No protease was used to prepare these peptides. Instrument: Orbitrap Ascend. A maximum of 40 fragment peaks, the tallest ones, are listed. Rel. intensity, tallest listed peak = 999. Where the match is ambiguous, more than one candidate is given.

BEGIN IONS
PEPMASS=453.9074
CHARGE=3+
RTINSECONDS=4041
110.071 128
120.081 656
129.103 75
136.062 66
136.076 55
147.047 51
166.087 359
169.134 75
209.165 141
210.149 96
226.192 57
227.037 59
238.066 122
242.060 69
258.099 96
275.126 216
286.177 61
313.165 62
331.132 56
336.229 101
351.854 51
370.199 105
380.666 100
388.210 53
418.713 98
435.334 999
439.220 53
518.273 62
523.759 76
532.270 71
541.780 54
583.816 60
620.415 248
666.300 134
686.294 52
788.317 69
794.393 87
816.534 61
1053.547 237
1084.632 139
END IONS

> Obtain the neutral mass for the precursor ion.
(m/z − 1.00728) × 3 = 1358.700 Da.

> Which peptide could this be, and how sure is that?
HHIYDKTSVLF [confident, 99%]

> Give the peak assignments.
120.081 is immonium F, 166.087 is y1, 275.126 is b2, 666.300 is b5, 110.071 is immonium H, 370.199 is b3-H2O, 794.393 is b6, 532.270 is b9-H2O²⁺, 136.076 is immonium Y, 439.220 is b7-H2O²⁺, 388.210 is b3

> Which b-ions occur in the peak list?
b2, b3, b5 and b6.

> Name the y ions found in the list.
y1.